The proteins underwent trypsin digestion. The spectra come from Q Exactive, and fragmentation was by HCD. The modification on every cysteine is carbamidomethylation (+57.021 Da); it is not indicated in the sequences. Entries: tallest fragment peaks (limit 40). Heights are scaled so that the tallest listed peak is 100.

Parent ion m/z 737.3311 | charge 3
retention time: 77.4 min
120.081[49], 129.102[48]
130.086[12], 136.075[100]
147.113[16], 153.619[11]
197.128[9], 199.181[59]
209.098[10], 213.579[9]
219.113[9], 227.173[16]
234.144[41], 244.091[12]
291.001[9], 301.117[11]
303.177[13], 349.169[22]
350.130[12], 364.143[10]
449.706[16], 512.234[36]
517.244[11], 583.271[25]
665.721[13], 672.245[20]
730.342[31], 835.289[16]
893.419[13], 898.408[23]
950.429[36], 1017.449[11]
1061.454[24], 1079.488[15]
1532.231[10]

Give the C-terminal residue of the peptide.
Lysine, written K.

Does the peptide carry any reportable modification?
Yes - oxidation on M8.

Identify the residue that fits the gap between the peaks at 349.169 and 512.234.
gap=163.065; residue=tyrosine (Y); residue mass=163.063

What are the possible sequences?
IIGDHTNM[+15.9949]YAQGYFAYDSK
Confidence in the match: secure
Competing matches: none

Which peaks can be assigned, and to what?
Imm-Y 136.08, a2 199.18, Imm-F 120.08, y1-H2O 129.10, y2 234.14, y8 950.43, y4 512.23, y6 730.34, y5 583.27, b9 1061.45, b8 898.41, y3 349.17, y1 147.11, b2 227.17, b8++ 449.71, y7 893.42, y1-NH3 130.09, int. FA 219.11